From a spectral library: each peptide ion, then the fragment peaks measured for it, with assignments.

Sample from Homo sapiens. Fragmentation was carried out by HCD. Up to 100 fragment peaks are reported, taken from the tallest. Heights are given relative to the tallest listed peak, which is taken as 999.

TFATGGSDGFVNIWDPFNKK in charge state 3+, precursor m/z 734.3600
110.071 63
120.081 541 imm(F)
129.102 126 y1-H2O
130.086 56 y1-NH3
136.076 141
147.113 76 y1
157.097 53
159.092 161 imm(W)
162.091 92
167.081 24
173.092 27 internal AT
173.129 25
175.119 197
176.107 47
177.103 29
185.165 26
187.108 26
201.123 26
207.113 191
212.103 124
221.129 999 a2
226.119 24
235.108 79
244.166 98
249.124 384 b2
274.187 26
320.126 24 internal DGF
320.161 90 b3
359.171 26 internal PFN
361.219 59
389.250 50 y3
418.242 51
462.268 219
487.268 56 internal PFNK
577.295 222
616.347 53 y5-NH3
628.636 52
630.302 28
633.373 553 y5
634.640 50
648.989 47
654.993 76
655.329 112
658.295 25
675.315 84
748.400 126 y6
763.374 83
764.373 127
768.426 27
769.429 28
774.374 55
788.387 52
790.388 57
825.412 28 y14-NH3++
850.395 85
851.409 114
862.925 65
875.943 48
876.436 62
882.395 85
883.414 26
884.454 24
890.937 151 y16++
896.426 27
909.406 51
920.442 65
921.423 52
923.400 27 b10-H2O
924.436 27
930.413 27
932.431 25
932.954 57 y17-NH3++
933.463 114 y17-NH3++ isotope
934.484 193 y7
937.436 189
938.438 219
939.440 227
941.454 155 y17++
968.470 63 y18-NH3++
969.433 229
973.472 62
976.981 143 y18++
977.480 201 y18++ isotope
981.504 83
981.988 157
983.481 52
1022.478 70
1036.497 42
1037.517 79
1047.554 59 y8
1068.496 53
1116.506 28
1145.562 26
1148.495 25
1151.596 28
1160.560 26
1161.603 193 y9
1162.590 114
1181.582 54
1260.669 77 y10
Assignment confidence: near certain

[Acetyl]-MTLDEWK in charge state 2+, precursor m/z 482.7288
110.072 10
120.081 150
129.055 17
129.103 155 y1-H2O
130.066 20
130.087 120 y1-NH3
136.076 12
141.139 39
146.064 504 a1
147.113 218 y1
157.084 12
159.092 346 imm(W)
161.093 13
169.134 20
170.061 22
174.059 253 b1
175.119 19
187.089 14
187.145 648 internal TL-CO
189.088 15
197.129 48 internal TL-H2O
201.124 14 internal LD-CO
215.139 124 internal TL
217.083 19 internal DE-CO
226.119 11
229.099 14
229.119 47 internal LD
233.167 88
245.078 98 internal DE
253.142 19
255.147 12
257.097 114 b2-H2O
261.161 41
263.140 21
275.107 180 b2
284.010 19
288.136 14 internal EW-CO
288.172 62
298.122 16 internal EW-H2O
298.156 81
300.173 20
315.182 47 y2-H2O
316.129 39 internal EW
316.167 101 y2-NH3
318.144 11
330.168 106 internal TLD
333.193 708 y2
342.186 532
358.160 73 internal LDE
370.181 98 b3-H2O
371.797 22
387.202 12
389.807 19
390.212 18
396.201 13 y6++
402.249 13
403.787 19
407.818 194
425.772 19
425.829 473
431.157 53 internal DEW
431.213 22
441.199 24
443.840 303
444.226 202 y3-H2O
445.800 62
450.223 14
452.718 48
454.833 18
459.209 102 internal TLDE
462.237 160 y3
463.808 147
464.174 13
464.719 16
473.722 196 parent-H2O++
476.265 88
485.209 209 b4-H2O
499.831 40
515.329 43
516.251 15
521.252 19
544.244 40 internal LDEW
559.256 25 y4-H2O
560.238 24 y4-NH3
577.264 999 y4
586.254 12
591.296 72
614.252 65 b5-H2O
617.296 45
627.284 15
628.416 40
634.988 11
645.294 45
690.348 470 y5
704.372 106
707.197 12
773.387 65 y6-H2O
775.486 43
791.396 689 y6
801.388 81
Assignment confidence: near certain

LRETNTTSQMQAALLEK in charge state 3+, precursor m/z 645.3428
110.073 219
120.082 370
129.103 337 y1-H2O
130.088 110 y1-NH3
143.119 140
147.114 245 y1
157.135 210 internal AL-CO
171.078 104
171.115 92
173.130 118
175.121 190
181.111 120
185.094 112
185.131 111 internal AL
209.105 381
215.142 119 internal LE-CO
216.100 341 internal TN
243.137 115 internal LE
244.095 204
249.125 403
255.022 87
256.168 133 internal AAL
258.148 222 y2-H2O
260.109 130 internal QM
273.033 161
274.017 89
276.157 264 y2
277.120 381
304.181 135
315.044 261
345.231 107
349.188 197 b6-H2O++
349.684 113 b6-NH3++
358.197 151 b6++
371.245 118 a3
377.204 88
385.715 137
389.243 382 y3
390.706 295
399.712 414 b7-H2O++
408.719 104 b7++
425.219 125
434.223 178
434.721 187
442.739 110
443.230 277 b8-H2O++
471.992 189
476.273 202
492.199 95
496.998 319
498.258 97
502.329 320 y4
507.276 192 y9-H2O++
531.299 94
544.271 90
547.291 96
573.366 508 y5
575.325 121
583.332 109
600.294 304
614.331 489 b5
615.320 122
655.271 108
658.356 274
671.361 90
687.389 139 a6
697.370 243 b6-H2O
706.360 177
714.464 100
715.379 577 b6
746.391 103
754.460 125 y7-H2O
755.438 441 y7-NH3
770.296 110
772.468 706 y7
788.432 131 a7
798.417 273 b7-H2O
816.429 471 b7
834.423 145
862.449 607
868.463 87
875.475 121
885.450 257 b8-H2O
899.353 104
901.444 293
903.497 999 y8
932.497 173
962.496 115
968.503 271
977.477 191
1003.527 149 a9
1012.414 197
1013.435 122
1014.543 206 y9-NH3
1031.529 712 b9
1081.588 400
1101.573 118 y10-NH3
1118.598 357 y10
1152.636 147
1162.575 118 b10
Assignment confidence: near certain

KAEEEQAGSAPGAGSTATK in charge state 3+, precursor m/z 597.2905
127.087 32 internal PG-CO
129.102 189 y1-H2O
130.086 39 y1-NH3
147.113 81 y1
155.082 134 internal PG
169.097 38 internal AP
175.119 72
180.077 86
198.087 103
201.087 41 internal AE
208.071 38
226.119 91 internal APG
240.098 35
244.166 126
248.161 81 y2
254.114 33
262.151 37
270.182 37
277.093 36
282.108 55
283.140 61 internal PGAG
299.135 32
309.119 36
319.197 51 y3
329.183 40 b3
358.166 106 b6++
386.159 44
386.202 93 y9-H2O++
387.154 31 internal EEQ
393.685 66 b7++
395.209 745 y9++
409.183 31
414.152 46
420.245 56 y4
427.195 51
430.727 34 y10++
435.197 40
453.209 34
456.706 57 b9-H2O++
457.202 31 b9-NH3++
458.225 50 b4
471.221 39 internal PGAGST
473.758 31
478.230 80
494.209 39
494.907 55
506.237 43
507.277 38 y5
512.200 31
514.261 39
524.247 48
535.284 39
542.257 55
543.195 31
551.923 41
553.929 40
557.592 41
557.927 148
563.597 235
563.930 705
564.300 150 y6
569.933 41
573.797 52
579.293 32
587.229 53
587.269 127 b5
590.578 39
590.909 67
604.293 128
617.326 37 y7-H2O
625.295 45
635.337 178 y7
638.317 97
643.309 44
661.315 42
674.348 62 y8-H2O
692.357 530 y8
697.316 62 b6-H2O
698.300 43 b6-NH3
703.377 72
706.847 63
707.346 73
708.277 60
715.327 281 b6
741.351 31
741.861 117
769.335 31 b7-NH3
771.399 174 y9-H2O
786.366 89 b7
789.410 999 y9
826.362 40 b8-NH3
843.385 102 b8
860.448 32 y10
895.385 33
912.406 199 b9-H2O
917.506 44
930.417 156 b9
931.406 46
983.440 86 b10-H2O
1001.455 167 b10
Assignment confidence: near certain